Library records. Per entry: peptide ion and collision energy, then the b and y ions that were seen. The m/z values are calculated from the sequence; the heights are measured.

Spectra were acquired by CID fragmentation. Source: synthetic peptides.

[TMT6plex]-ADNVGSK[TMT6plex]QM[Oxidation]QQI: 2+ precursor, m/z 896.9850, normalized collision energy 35
301.207	9	b1
388.219	2	y3
416.234	100	b2
530.277	28	b3
535.254	2	y4
565.832	9	b7^2+
582.816	1	y8^2+
629.346	60	b4
663.313	2	y5
686.367	14	b5
703.379	15	b9^2+
746.885	2	y11^2+
767.408	25	b10^2+
773.399	10	b6
831.438	64	b11^2+
1020.571	6	y6
1107.603	8	y7
1130.657	16	b7
1164.624	34	y8
1258.716	13	b8
1263.693	8	y9
1377.736	60	y10
1405.751	4	b9
1492.763	8	y11
1533.810	1	b10

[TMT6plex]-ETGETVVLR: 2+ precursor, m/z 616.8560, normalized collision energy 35
175.119	11	y1
288.203	7	y2
359.213	60	b1
387.271	7	y3
460.260	16	b2
486.340	8	y4
517.282	12	b3
587.388	83	y5
646.325	64	b4
716.430	6	y6
747.372	39	b5
773.452	25	y7
846.441	78	b6
874.499	66	y8
945.509	100	b7
1058.593	75	b8

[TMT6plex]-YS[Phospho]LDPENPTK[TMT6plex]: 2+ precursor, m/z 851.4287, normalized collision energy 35
376.276	4	y1
393.234	4	b1
560.232	3	b2
574.376	17	y3
673.316	2	b3
688.419	13	y4
788.343	52	b4
817.462	1	y5
914.514	100	y6
1014.438	7	b6
1029.541	10	y7
1128.481	7	b7
1142.625	9	y8
1309.624	3	y9

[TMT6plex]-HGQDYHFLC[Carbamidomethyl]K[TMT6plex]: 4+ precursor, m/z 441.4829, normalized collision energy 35
184.118	3	b1^2+
212.629	1	b2^2+
268.657	11	y2^2+
276.658	7	b3^2+
323.158	9	b6^3+
325.199	18	y3^2+
334.172	20	b4^2+
366.199	6	y6^3+
367.229	16	b1
372.180	50	b7^3+
376.276	23	y1
398.733	9	y4^2+
404.541	4	y7^3+
409.875	25	b8^3+
415.703	3	b5^2+
424.251	4	b2
463.219	6	b9^3+
466.234	4	y9^3+
467.263	6	y5^2+
484.233	100	b6^2+
536.306	88	y2
548.794	20	y6^2+
557.767	52	b7^2+
606.308	34	y7^2+
614.309	10	b8^2+
649.390	14	y3
667.336	4	b4
670.337	1	y8^2+
698.848	3	y9^2+
796.459	4	y4
830.399	10	b5

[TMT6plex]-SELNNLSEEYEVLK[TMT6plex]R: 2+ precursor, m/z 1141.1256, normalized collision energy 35
446.245	39	b2
532.377	15	y2
559.329	24	b3
645.461	23	y3
673.372	35	b4
691.380	4	y9^2+
744.529	73	y4
747.922	3	y10^2+
787.415	61	b5
804.943	7	y11^2+
861.965	11	y12^2+
873.572	23	y5
900.499	64	b6
918.507	38	y13^2+
983.028	16	y14^2+
987.531	27	b7
1036.635	70	y6
1054.070	88	b14^2+
1116.573	42	b8
1165.678	41	y7
1245.616	46	b9
1294.720	28	y8
1381.752	100	y9
1408.679	20	b10
1494.837	35	y10
1537.722	42	b11
1608.879	30	y11
1636.790	18	b12
1722.922	32	y12
1749.874	15	b13
1836.006	24	y13
1965.049	5	y14

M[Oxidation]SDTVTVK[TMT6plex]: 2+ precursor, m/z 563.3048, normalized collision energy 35
235.075	6	b2
338.234	1	y4^2+
350.102	8	b3
376.276	86	y1
388.758	3	y5^2+
451.149	21	b4
475.344	29	y2
550.218	41	b5
576.392	100	y3
651.265	11	b6
675.460	17	y4
750.334	25	b7
776.508	11	y5
891.535	5	y6
978.567	3	y7